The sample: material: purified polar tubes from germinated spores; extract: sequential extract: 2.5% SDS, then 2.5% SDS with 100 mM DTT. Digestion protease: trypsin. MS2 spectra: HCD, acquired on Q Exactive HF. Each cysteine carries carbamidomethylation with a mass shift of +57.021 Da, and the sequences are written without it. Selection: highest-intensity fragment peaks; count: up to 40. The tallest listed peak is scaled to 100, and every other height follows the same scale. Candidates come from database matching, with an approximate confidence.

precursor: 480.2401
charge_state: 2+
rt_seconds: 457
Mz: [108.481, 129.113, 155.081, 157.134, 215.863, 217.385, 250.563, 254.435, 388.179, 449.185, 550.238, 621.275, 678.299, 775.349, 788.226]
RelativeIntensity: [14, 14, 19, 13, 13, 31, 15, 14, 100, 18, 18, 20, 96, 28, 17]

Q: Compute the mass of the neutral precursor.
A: 958.466 Da, obtained as 2 × (m/z − 1.00728).

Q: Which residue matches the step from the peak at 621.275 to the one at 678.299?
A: The two peaks differ by 57.024; this matches glycine (G), residue mass 57.021.

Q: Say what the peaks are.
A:
129.113: immonium R
155.081: int(PG)
157.134: a2
388.179: y7(2+)
449.185: y3
550.238: y4
621.275: y5
678.299: y6
775.349: y7

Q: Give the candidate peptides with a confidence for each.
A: LAPGATNCR, 99%

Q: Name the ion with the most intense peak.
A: What appears at m/z 388.179 is y7(2+), namely the last 7 residues (PGATNCR), charge 2+.

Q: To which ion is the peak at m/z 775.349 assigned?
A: m/z 775.349 = y7; the last 7 residues (PGATNCR), charge 1+.

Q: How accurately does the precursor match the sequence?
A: Theoretical m/z = 480.2400, thus error = +0.2 ppm.

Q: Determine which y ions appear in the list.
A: y3, y4, y5, y6 and y7.